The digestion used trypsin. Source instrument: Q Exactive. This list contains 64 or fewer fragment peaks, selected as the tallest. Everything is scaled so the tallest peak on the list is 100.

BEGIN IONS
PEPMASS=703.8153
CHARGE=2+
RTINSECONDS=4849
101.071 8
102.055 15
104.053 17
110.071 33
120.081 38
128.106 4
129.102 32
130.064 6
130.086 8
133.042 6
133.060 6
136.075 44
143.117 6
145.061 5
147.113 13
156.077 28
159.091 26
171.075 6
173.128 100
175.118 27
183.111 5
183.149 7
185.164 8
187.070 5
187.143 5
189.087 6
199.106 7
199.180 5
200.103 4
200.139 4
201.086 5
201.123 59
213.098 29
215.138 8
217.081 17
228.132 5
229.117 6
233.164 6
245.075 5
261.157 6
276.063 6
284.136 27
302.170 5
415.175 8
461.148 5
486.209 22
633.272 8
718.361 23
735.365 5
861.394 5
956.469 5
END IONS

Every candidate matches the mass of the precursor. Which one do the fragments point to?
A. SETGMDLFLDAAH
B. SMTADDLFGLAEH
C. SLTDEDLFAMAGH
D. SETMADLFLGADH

Final answer: C, SLTDEDLFAMAGH. b and y ions with a match: 2 for A, 1 for B, 9 for C and 2 for D.

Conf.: confident, 99%
Fragment annotation:
* 156.077 = y1
* 213.098 = y2
* 284.136 = y3
* 415.175 = y4
* 486.209 = y5
* 633.272 = y6
* 861.394 = y8
* 201.123 = b2
* 302.170 = b3
* 183.111 = b2-H2O
* 173.128 = a2
* 187.143 = internal LT-CO
* 189.087 = internal TD-CO
* 215.138 = internal LT
* 217.081 = internal TD
* 229.117 = internal DL
* 233.164 = internal LF-CO
* 245.075 = internal DE
* 261.157 = internal LF
* 461.148 = internal TDED
* 102.055 = imm. E
* 104.053 = imm. M
* 110.071 = imm. H
* 120.081 = imm. F